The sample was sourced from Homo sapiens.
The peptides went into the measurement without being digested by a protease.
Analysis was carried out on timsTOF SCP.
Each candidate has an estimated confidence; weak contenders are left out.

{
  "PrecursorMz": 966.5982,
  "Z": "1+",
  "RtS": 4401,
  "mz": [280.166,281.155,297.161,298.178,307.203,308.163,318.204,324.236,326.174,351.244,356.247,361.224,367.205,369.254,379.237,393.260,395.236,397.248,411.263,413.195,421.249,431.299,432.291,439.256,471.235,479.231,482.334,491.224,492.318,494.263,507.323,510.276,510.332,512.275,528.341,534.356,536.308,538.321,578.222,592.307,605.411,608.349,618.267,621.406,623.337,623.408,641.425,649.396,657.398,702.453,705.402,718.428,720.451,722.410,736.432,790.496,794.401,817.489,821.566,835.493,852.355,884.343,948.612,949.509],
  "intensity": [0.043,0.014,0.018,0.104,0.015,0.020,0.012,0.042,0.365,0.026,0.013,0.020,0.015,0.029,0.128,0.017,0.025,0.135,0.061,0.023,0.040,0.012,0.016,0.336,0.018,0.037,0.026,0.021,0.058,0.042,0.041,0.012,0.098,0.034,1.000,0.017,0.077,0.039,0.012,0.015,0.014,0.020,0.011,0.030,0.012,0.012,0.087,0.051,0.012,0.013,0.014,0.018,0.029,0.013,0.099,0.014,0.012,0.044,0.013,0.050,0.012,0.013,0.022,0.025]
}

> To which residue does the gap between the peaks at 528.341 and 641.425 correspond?
Difference 113.084, in line with leucine or isoleucine (L/I) (residue mass 113.084).

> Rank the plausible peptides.
1) DPLLPLSVL [99%]

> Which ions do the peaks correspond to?
a3 = 298.178, y3 = 318.204, b3 = 326.174, PLSV internal = 397.248, a4 = 411.263, b4-H2O = 421.249, b4 = 439.256, y5-H2O = 510.332, y5 = 528.341, b5 = 536.308, a6 = 621.406, y6-H2O = 623.408, y6 = 641.425, b6 = 649.396, b7-H2O = 718.428, b7 = 736.432, b8-H2O = 817.489, b8 = 835.493

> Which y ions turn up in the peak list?
y3, y5 and y6.

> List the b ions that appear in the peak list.
b3, b4, b5, b6, b7 and b8.